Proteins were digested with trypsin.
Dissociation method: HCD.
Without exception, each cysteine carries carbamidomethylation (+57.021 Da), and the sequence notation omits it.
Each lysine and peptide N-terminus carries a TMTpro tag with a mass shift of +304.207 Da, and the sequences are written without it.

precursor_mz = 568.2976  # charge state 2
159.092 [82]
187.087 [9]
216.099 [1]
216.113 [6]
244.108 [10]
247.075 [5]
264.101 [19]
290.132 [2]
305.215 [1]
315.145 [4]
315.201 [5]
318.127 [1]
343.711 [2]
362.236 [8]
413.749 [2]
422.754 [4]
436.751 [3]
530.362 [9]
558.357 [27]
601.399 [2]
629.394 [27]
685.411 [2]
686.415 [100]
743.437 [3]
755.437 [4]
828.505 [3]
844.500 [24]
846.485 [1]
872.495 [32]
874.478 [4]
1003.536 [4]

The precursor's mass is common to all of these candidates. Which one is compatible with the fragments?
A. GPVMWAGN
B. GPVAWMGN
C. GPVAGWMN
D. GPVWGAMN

C (GPVAGWMN).

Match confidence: almost certain, 99%
Identified fragments:
y2+	264.101
b1+	362.236
b3+	558.357
b4+	629.394
b5+	686.415
b6+	872.495
b7+	1003.536
y2-NH3+	247.075
a3+	530.362
a4+	601.399
a6+	844.500
internal GW-CO	216.113
internal GW	244.108
internal WM-CO	290.132
internal AGW	315.145
internal WM	318.127
immonium W	159.092
whole tag	305.215